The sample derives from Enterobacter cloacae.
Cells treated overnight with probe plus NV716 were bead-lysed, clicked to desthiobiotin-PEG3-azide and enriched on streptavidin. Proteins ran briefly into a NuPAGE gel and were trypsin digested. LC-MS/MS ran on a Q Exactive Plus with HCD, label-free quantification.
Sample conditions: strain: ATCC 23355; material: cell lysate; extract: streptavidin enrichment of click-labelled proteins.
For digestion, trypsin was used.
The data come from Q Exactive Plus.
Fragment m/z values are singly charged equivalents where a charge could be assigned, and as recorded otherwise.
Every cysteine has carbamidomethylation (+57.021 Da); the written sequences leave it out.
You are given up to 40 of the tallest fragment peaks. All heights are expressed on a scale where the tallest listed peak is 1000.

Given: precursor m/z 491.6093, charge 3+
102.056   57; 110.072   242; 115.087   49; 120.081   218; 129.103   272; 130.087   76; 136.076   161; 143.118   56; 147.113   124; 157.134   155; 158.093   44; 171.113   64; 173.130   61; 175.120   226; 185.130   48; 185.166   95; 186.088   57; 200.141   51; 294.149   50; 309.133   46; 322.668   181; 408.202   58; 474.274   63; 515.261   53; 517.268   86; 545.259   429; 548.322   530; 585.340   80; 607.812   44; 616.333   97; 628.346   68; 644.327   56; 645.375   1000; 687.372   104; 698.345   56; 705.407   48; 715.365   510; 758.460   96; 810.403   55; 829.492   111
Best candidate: NGHVHVALPPLYR (prob. 99%)
PTMs: none | Theoretical neutral mass: 1471.8048 Da | Mass error: +0.9 ppm | Matched intensity: 75%
Labelled peaks: y(5) = 645.375 | y(4) = 548.322 | b(7) = 715.365 | b(5) = 545.259 | imm(H) = 110.072 | y(1) = 175.120 | b(6)^2+ = 322.668 | imm(Y) = 136.076 | internal AL-CO = 157.134 | y(7) = 829.492 | a(7) = 687.372 | a(6) = 616.333 | y(6) = 758.460 | a(5) = 517.268 | y(5)-NH3 = 628.346 | internal VA = 171.113 | b(4) = 408.202 | internal VA-CO = 143.118 | b(6) = 644.327 | b(7)-NH3 = 698.345 | internal AL = 185.130 | b(3) = 309.133 | y(1)-NH3 = 158.093